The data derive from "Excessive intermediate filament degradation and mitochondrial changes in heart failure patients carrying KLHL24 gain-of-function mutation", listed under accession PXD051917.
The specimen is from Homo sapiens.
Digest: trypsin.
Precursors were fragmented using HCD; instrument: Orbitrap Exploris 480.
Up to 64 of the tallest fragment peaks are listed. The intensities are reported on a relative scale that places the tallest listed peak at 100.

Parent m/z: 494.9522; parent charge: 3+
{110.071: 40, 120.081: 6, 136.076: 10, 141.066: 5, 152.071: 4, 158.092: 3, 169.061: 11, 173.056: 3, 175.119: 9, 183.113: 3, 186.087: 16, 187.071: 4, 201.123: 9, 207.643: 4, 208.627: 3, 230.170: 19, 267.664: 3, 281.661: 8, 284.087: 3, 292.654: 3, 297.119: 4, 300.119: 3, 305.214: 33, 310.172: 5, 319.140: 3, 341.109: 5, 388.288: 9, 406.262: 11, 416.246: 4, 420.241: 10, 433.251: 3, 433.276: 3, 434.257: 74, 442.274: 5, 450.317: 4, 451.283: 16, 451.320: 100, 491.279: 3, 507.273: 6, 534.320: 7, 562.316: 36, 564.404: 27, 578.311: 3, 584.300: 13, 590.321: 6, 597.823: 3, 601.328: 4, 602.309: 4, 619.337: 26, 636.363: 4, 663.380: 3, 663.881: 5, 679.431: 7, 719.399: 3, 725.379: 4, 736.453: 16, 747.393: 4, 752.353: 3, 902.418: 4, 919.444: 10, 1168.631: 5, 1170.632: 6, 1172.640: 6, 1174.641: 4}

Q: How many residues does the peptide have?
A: 8 residues in total.

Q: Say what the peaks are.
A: 451.320: y1+ +K(+304.21) | 564.404: y2+ +L | 679.431: y3+ +D | 736.453: y4+ +G | 434.257: b1+ +(+304.21)-E | 562.316: b2+ +Q | 619.337: b3+ +G | 747.393: b4+ +Q | 919.444: b6+ +GD | 601.328: b3-H2O+ | 602.309: b3-NH3+ | 902.418: b6-NH3+ | 406.262: a1+ | 534.320: a2+ | 719.399: a4+ | 158.092: int QG-CO | 173.056: int GD | 186.087: int QG | 305.214: tag ion

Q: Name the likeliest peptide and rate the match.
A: (+304.21)-EQGQGDLK(+304.21)
Estimated probability: 0.99